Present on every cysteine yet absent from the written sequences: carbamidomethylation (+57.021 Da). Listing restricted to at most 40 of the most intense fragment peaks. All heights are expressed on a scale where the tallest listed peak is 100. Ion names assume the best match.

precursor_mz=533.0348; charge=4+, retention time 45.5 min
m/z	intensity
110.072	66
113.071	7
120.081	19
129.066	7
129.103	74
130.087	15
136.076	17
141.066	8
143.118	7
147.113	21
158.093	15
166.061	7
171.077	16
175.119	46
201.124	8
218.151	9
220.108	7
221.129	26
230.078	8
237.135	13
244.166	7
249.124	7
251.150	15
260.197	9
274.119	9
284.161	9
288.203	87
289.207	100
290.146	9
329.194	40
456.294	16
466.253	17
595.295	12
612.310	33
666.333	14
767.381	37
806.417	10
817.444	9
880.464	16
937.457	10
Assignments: y1 +R (175.119), y3 +PG (329.194), y4 +H (466.253), y5 +E (595.295), y6 +A (666.333), y7 +T (767.381), y8 +L (880.464), y1-NH3 (158.093), imm. H (110.072)
Rank 1: INKLHTEGDQLLTAEHPGR
Conf.: high
Molecular formula: C91H149N29O30
Monoisotopic mass: 2128.1025 Da
Precursor mass error: +3.6 ppm
Protein match: Periplakin (Ppl, Q9R269)
Residues: 268-286
Organism: Mus musculus
Measured neutral mass: 2128.110 Da

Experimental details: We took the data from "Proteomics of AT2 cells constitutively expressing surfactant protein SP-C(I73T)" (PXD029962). Sample: Mus musculus. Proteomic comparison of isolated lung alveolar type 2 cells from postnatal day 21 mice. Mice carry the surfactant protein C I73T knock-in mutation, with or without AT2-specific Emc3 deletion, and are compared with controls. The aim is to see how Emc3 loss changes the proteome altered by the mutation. Sample conditions: strain: C57BL/6J; material: isolated lung alveolar type 2 cells; genotype: wild type (WT/CreERT). Protease for the digest: trypsin. Note that the data were acquired on Q Exactive HF with HCD fragmentation.